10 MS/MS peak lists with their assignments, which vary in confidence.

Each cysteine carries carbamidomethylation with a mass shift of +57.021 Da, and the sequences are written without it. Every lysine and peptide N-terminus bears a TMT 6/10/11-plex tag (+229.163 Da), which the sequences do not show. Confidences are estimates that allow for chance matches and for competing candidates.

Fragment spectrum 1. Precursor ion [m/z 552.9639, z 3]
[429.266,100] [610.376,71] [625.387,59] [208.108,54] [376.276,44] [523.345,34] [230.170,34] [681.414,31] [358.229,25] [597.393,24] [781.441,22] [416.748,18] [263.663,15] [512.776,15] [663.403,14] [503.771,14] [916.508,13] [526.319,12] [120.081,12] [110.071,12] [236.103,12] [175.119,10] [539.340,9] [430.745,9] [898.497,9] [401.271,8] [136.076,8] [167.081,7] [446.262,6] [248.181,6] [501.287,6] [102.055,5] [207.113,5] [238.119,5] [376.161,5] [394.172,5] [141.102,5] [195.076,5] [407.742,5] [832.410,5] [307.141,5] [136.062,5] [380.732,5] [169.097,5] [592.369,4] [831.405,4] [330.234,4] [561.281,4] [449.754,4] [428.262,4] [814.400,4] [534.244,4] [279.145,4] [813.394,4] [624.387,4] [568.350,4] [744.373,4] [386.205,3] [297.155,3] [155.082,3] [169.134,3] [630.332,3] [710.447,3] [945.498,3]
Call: QAPVSS[Phospho]PASFK, probability 0.85; else QAPVS[Phospho]SPASFK, probability 0.15
Labelled peaks, taking the likeliest candidate:
ion	m/z
immonium F	120.08
internal-AP-28	141.10
internal-AP	169.10
cleaved tag	230.17
a1	330.23
b1	358.23
y1	376.28
y5-18(2+)	380.73
a2	401.27
b2	429.27
y2	523.35
b3	526.32
y3-18	592.37
a4	597.39
y3	610.38
b4	625.39
y4-18	663.40
y4	681.41
b6-98	781.44

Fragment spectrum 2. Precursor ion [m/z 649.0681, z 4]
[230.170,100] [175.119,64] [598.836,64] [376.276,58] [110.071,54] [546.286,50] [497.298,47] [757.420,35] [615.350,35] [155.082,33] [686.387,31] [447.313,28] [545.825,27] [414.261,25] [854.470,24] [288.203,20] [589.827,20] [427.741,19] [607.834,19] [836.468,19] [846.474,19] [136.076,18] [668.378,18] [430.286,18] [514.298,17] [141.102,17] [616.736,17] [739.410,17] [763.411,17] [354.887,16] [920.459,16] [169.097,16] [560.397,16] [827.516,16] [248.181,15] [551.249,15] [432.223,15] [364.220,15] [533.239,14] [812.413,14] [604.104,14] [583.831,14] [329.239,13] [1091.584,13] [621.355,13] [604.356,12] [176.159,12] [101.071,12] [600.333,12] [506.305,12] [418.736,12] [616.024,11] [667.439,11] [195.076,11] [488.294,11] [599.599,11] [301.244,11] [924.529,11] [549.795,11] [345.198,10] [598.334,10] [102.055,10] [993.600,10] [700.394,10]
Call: GNKS[Phospho]PS[Phospho]PPPDGSPAATPEIR, probability 0.55; else GNKS[Phospho]PSPPPDGS[Phospho]PAATPEIR, probability 0.35
Labelled peaks, taking the likeliest candidate:
ion	m/z
immonium E	102.06
y1	175.12
cleaved tag	230.17
y2	288.20
b4-98(2+)	414.26
y8-18(2+)	418.74
y8(2+)	427.74
y4	514.30
b6-98(2+)	546.29
internal-PPPDGS	551.25
y5	615.35
y6-18	668.38
y6	686.39
y7-18	739.41
y7	757.42
b4-98	827.52
y8-18	836.47
y8	854.47

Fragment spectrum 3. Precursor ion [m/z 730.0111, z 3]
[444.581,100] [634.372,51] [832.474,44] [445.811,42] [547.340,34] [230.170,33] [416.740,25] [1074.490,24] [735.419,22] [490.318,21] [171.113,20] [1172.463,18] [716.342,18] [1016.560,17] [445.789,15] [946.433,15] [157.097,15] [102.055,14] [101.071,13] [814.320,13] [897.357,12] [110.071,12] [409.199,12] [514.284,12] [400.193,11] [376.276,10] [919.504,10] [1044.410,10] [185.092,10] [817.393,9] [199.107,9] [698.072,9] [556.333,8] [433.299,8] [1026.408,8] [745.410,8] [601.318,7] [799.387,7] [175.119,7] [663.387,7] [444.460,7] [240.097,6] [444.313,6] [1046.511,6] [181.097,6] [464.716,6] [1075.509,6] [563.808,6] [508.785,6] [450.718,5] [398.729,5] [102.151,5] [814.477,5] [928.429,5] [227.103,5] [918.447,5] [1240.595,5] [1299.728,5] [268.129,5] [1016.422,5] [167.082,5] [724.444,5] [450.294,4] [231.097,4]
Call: SQS[Phospho]SDTEQPSPTSGGGK, probability 0.50; else S[Phospho]QSSDTEQPSPTSGGGK, probability 0.30; else SQSS[Phospho]DTEQPSPTSGGGK, probability 0.15
Labelled peaks, taking the likeliest candidate:
ion	m/z
immonium Q	101.07
immonium E	102.06
internal-PS-28	157.10
internal-PS-18	167.08
internal-PT-28	171.11
internal-PT-18	181.10
internal-PS	185.09
internal-PT	199.11
cleaved tag	230.17
internal-TE	231.10
y1	376.28
y7(2+)	416.74
y2	433.30
y3	490.32
y9(2+)	508.79
b3-98	514.28
y4	547.34
y10-18(2+)	563.81
b4-98	601.32
y5	634.37
b5-98	716.34
y6	735.42
b5	814.32
b6-98	817.39
y7	832.47
b6-18	897.36
y8	919.50
b7-98	946.43
a7	1016.42
y9	1016.56
b7-18	1026.41
b7	1044.41
b8-98	1074.49
b8	1172.46

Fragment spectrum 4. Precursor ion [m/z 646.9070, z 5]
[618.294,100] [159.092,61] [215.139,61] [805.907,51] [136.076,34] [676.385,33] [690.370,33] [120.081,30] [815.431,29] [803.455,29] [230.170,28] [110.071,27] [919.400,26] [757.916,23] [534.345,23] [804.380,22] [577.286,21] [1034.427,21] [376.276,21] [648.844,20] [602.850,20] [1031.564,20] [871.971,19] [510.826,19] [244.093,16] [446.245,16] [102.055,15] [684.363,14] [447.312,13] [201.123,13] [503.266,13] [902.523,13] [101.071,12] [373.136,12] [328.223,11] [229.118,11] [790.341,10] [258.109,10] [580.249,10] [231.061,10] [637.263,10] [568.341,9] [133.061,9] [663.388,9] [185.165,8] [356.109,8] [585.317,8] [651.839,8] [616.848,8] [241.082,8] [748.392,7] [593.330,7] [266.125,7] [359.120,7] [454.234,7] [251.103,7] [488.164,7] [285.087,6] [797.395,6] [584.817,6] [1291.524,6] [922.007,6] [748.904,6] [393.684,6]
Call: TDGDWDDQEVLDYFS[Phospho]DKESAK, probability 0.99
Labelled peaks:
ion	m/z
immonium Q	101.07
immonium E	102.06
immonium F	120.08
immonium Y	136.08
immonium W	159.09
internal-EV-28	201.12
internal-EV	229.12
cleaved tag	230.17
internal-DD	231.06
internal-DQ	244.09
internal-QE	258.11
internal-DDQ	359.12
internal-DQE	373.14
y1	376.28
b2	446.25
y2	447.31
internal-DDQE	488.16
b3	503.27
y5(2+)	510.83
y3	534.35
y6(2+)	568.34
y7-98(2+)	602.85
b4	618.29
y7(2+)	651.84
y4	663.39
y8-98(2+)	676.39
y9-98(2+)	757.92
b5	804.38
y10-98(2+)	815.43
y11-98(2+)	871.97
b6	919.40
b7	1034.43
b9	1291.52

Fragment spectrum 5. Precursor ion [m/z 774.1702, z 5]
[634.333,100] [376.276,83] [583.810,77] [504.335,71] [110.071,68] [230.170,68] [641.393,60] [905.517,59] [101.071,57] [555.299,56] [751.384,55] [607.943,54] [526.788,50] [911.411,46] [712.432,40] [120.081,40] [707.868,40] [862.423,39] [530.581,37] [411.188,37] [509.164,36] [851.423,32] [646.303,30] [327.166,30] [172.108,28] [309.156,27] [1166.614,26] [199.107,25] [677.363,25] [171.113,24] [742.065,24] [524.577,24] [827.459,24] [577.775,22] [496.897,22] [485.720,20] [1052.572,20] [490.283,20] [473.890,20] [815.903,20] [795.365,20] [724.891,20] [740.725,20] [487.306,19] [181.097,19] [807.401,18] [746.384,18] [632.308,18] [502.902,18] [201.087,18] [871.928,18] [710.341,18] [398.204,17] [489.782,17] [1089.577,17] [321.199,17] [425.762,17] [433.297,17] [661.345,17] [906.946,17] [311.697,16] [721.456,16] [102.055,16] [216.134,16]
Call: RTNSDS[Phospho]ALHQSTMTPTQAESFTGGPQDAHQK, probability 0.70; else RTNS[Phospho]DSALHQSTMTPTQAESFTGGPQDAHQK, probability 0.20; else RT[Phospho]NSDSALHQSTMTPTQAESFTGGPQDAHQK, probability 0.05
Labelled peaks, taking the likeliest candidate:
ion	m/z
immonium Q	101.07
immonium E	102.06
immonium H	110.07
immonium F	120.08
internal-TP-28	171.11
internal-TP-18	181.10
internal-TP	199.11
internal-AE	201.09
cleaved tag	230.17
internal-PTQ-18	309.16
y3(2+)	321.20
internal-PTQ	327.17
y1	376.28
internal-PTQA	398.20
b10(3+)	473.89
y2-17	487.31
b11(3+)	502.90
y2	504.34
y7(2+)	526.79
y8(2+)	555.30
b8(2+)	577.78
y9(2+)	583.81
y10(2+)	634.33
y3	641.39
b9(2+)	646.30
b10-98(2+)	661.35
y11(2+)	707.87
y4	712.43
y12(2+)	751.38
b12-18(2+)	795.37
y13(2+)	815.90
y5	827.46
y14(2+)	851.42
y15-17(2+)	906.95
b14-18(2+)	911.41
y7	1052.57
y9	1166.61

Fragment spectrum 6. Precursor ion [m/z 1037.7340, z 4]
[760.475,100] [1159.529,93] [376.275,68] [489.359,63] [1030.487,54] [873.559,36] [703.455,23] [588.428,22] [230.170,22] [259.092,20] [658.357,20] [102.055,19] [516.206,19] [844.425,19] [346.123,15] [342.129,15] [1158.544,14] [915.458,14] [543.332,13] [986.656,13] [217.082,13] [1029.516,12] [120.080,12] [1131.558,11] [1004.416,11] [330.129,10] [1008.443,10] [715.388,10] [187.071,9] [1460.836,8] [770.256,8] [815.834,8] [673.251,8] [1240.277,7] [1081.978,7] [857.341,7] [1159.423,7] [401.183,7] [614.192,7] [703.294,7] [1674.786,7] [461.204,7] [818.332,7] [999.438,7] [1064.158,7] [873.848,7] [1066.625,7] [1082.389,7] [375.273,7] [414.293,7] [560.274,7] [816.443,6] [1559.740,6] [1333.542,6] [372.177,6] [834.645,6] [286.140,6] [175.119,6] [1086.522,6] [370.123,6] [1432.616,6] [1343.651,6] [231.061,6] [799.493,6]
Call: ALENGEADEPS[Phospho]FSDPEDFVDDVSEEELLGDVLK, probability 0.35; else ALENGEADEPSFSDPEDFVDDVS[Phospho]EEELLGDVLK, probability 0.30; else ALENGEADEPSFS[Phospho]DPEDFVDDVSEEELLGDVLK, probability 0.20
Labelled peaks, taking the likeliest candidate:
ion	m/z
immonium E	102.06
immonium F	120.08
cleaved tag	230.17
internal-LGD	286.14
internal-VDD	330.13
internal-DEP	342.13
internal-SEE	346.12
internal-EEL	372.18
y1	376.28
b2	414.29
y2	489.36
b3	543.33
y3	588.43
internal-PEDFVD	703.29
y4	703.46
y5	760.48
y6	873.56
y18-18(2+)	1131.56
b9	1158.54

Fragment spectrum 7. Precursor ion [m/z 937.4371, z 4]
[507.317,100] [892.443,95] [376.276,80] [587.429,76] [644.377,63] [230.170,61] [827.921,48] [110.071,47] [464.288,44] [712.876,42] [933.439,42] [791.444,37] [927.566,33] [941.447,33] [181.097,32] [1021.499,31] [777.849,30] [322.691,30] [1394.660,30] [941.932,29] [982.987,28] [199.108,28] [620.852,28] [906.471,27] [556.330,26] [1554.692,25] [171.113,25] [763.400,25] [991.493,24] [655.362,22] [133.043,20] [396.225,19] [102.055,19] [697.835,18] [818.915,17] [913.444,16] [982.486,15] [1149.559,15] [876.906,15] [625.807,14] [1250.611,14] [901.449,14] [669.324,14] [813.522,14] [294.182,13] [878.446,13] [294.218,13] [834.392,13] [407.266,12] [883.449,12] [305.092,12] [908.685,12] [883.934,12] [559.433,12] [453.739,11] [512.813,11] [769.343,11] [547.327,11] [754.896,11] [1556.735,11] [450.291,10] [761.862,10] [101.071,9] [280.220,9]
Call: KPENPSES[Phospho]DTEEPTICGSTQDDFHMK, probability 0.90; else KPENPS[Phospho]ESDTEEPTICGSTQDDFHMK, probability 0.05
Labelled peaks, taking the likeliest candidate:
ion	m/z
immonium Q	101.07
immonium E	102.06
immonium H	110.07
immonium C(cam)	133.04
internal-PT-28	171.11
internal-PT-18	181.10
internal-PT	199.11
cleaved tag	230.17
b1(2+)	294.22
internal-CGS	305.09
y3(2+)	322.69
y1	376.28
y4(2+)	396.23
b3(2+)	407.27
y5(2+)	453.74
b4(2+)	464.29
y2	507.32
b5(2+)	512.81
b6-18(2+)	547.33
b6(2+)	556.33
a1	559.43
b1	587.43
b7(2+)	620.85
y8(2+)	625.81
y3	644.38
b8-98(2+)	655.36
y9(2+)	669.32
y10(2+)	697.84
b9-98(2+)	712.88
b9(2+)	761.86
b10-98(2+)	763.40
y11-17(2+)	769.34
y11(2+)	777.85
y4	791.44
b3	813.52
b11-98(2+)	827.92
y12(2+)	834.39
b11(2+)	876.91
b12-98(2+)	892.44
y5	906.47
b4	927.57
y14(2+)	933.44
b14-98(2+)	991.49
y6	1021.50
y7	1149.56
y8	1250.61
y10	1394.66
y11	1554.69

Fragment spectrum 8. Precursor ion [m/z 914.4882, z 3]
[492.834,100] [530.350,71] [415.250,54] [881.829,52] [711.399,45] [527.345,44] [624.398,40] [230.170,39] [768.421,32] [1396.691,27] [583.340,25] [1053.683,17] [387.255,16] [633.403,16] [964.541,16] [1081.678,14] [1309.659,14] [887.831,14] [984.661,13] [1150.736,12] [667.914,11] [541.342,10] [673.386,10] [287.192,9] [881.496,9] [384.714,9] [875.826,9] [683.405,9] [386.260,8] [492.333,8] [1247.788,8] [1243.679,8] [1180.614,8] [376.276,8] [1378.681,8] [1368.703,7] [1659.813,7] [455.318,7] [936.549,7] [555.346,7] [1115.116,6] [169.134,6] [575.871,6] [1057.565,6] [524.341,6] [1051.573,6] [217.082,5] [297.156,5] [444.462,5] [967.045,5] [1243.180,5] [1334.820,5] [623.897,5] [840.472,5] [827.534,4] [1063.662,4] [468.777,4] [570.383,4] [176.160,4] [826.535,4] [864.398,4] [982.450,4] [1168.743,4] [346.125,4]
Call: GQPAQGPVSEESPPS[Phospho]PKPGK, probability 0.99
Labelled peaks:
ion	m/z
internal-SE	217.08
cleaved tag	230.17
b1	287.19
internal-QPA	297.16
internal-SEE	346.13
y1	376.28
a2	387.26
b2	415.25
internal-PK	455.32
y5(2+)	492.83
y6-98(2+)	527.35
y3	530.35
a4	555.35
y7-98(2+)	575.87
b4	583.34
y8-98(2+)	624.40
y9-98(2+)	667.91
y8(2+)	673.39
a5	683.41
b5	711.40
b6	768.42
y12-98(2+)	840.47
precursor-98(3+)	881.83
a8	936.55
b8	964.54
y15-98(2+)	967.05
y5	984.66
b9	1051.57
y6-98	1053.68
b17-98(2+)	1057.57
y18-98(2+)	1115.12
y7-98	1150.74
b10	1180.61
y8-98	1247.79
b11	1309.66
y9-98	1334.82
a12	1368.70
b12-18	1378.68
b12	1396.69
b15-98	1659.81

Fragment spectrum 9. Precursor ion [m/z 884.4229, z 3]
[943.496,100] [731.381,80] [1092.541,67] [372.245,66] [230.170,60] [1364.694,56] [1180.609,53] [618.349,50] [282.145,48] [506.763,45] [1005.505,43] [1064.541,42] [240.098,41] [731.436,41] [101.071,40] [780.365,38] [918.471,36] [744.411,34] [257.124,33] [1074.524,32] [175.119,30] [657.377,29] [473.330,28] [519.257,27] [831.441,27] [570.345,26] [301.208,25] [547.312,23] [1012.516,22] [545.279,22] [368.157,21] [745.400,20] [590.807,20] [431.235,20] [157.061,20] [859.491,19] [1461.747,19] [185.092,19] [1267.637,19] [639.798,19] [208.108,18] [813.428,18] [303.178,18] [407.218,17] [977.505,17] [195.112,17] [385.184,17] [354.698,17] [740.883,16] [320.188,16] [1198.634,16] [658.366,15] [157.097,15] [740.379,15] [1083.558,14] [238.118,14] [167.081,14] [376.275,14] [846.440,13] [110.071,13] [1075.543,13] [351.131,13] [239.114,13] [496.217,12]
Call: AAPTSSSSSSPPSPAS[Phospho]PTSLNQGAR, probability 0.99
Labelled peaks:
ion	m/z
immonium Q	101.07
internal-SP-28	157.10
internal-SP-18	167.08
y1	175.12
internal-SP	185.09
internal-PP	195.11
cleaved tag	230.17
internal-QGA	257.12
internal-SPP	282.15
b1	301.21
y3	303.18
b2	372.25
y4	431.24
y10-98(2+)	506.76
y5	545.28
b4	570.35
y12-98(2+)	590.81
y12(2+)	639.80
b5	657.38
y6	658.37
y15-98(2+)	731.38
b6	744.41
y7	745.40
y15(2+)	780.37
b7-18	813.43
b7	831.44
y8	846.44
b8	918.47
y9	943.50
a9	977.51
b9	1005.51
y10-98	1012.52
a10	1064.54
b10-18	1074.52
y11-98	1083.56
b10	1092.54
y12-98	1180.61
y13-98	1267.64
y14-98	1364.69
y15-98	1461.75

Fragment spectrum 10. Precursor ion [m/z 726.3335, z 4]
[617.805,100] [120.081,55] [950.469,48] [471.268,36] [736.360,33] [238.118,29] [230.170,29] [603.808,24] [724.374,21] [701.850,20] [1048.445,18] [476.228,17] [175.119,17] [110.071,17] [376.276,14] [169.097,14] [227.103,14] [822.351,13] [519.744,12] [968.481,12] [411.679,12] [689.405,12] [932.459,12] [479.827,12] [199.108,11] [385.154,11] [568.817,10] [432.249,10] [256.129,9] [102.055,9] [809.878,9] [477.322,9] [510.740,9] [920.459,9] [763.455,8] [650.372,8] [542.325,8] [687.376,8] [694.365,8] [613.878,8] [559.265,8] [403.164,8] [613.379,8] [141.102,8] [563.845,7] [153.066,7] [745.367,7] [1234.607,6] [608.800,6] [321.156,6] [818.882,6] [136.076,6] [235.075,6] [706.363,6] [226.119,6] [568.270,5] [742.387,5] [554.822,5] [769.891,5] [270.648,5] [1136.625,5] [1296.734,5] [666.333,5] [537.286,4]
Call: SRS[Phospho]PVDSPVPASM[Oxidation]FAPEPSS[Phospho]PGAAR, probability 0.85; else S[Phospho]RSPVDSPVPASM[Oxidation]FAPEPSS[Phospho]PGAAR, probability 0.10
Labelled peaks, taking the likeliest candidate:
ion	m/z
immonium E	102.06
immonium F	120.08
internal-PA-28	141.10
internal-PA	169.10
y1	175.12
internal-PE-28	199.11
internal-PGA	226.12
internal-PE	227.10
cleaved tag	230.17
internal-SM[Oxidation]	235.08
internal-PAS-18	238.12
internal-PAS	256.13
y6-98(2+)	270.65
y8-17(2+)	403.16
y8(2+)	411.68
y5	471.27
b6(2+)	476.23
b7-18(2+)	510.74
b7(2+)	519.74
b3-98	542.33
b8-18(2+)	559.27
b8(2+)	568.27
b9-98(2+)	568.82
b9-18(2+)	608.80
b9(2+)	617.81
b10(2+)	666.33
b11(2+)	701.85
y8-98	724.37
b12-18(2+)	736.36
b12(2+)	745.37
b13-98(2+)	769.89
b13-18(2+)	809.88
b13(2+)	818.88
y8	822.35
y10-98	950.47
y10	1048.45
b9-98	1136.63
b9	1234.61

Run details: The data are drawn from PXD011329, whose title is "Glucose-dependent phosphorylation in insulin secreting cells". The sample material stems from Rattus norvegicus. The study asks how glucose stimulation changes protein phosphorylation and kinase activity over time in insulin-secreting rat beta-cells. INS-1E cells were exposed to high glucose (16.7 mM) or kept at low glucose (2.5 mM) for 5, 30 and 60 min. Samples were TMT10plex-multiplexed, so each run holds several conditions, and both phospho-enriched and non-enriched fractions were analysed. Proteolytic enzyme: trypsin. The measurements were made on LTQ Orbitrap Elite.